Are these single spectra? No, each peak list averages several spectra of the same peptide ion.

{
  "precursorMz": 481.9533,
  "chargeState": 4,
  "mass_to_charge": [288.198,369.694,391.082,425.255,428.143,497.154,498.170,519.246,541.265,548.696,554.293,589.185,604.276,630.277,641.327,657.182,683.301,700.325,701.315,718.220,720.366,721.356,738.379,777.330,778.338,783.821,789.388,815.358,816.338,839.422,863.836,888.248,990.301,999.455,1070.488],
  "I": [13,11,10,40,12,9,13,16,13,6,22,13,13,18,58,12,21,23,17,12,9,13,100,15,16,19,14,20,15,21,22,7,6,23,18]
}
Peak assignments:
| m/z | ion |
|---|---|
| 288.198 | y(2) +LR |
| 425.255 | y(3) +H |
| 554.293 | y(4) +E |
| 641.327 | y(5) +S |
| 738.379 | y(6) +P |
| 369.694 | y(6)^2+ |
| 839.422 | y(7) +T |
| 999.455 | y(8) +C[+57.0215] |
| 1070.488 | y(9) +A |
| 604.276 | y(10)^2+ +H |
| 783.821 | y(13)^2+ +DDE |
| 863.836 | y(14)^2+ +C[+57.0215] |
| 589.185 | b(5) |
| 718.220 | b(6) +E |
| 428.143 | b(7)^2+ +H |
| 720.366 | y(6)-H2O |
| 721.356 | y(6)-NH3 |
| 391.082 | int C[+57.0215]DD |
| 497.154 | int DDEH |
| 498.170 | int EHAC[+57.0215] |
Top hit: PTC[+57.0215]DDEHAC[+57.0215]TPSEHLR (99%)
Molecular formula: C76H117N25O30S2
Residues whose order the peaks leave open: P1-T2, L15-R16

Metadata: The sample was prepared from Zea mays. Which fragmentation method? CID.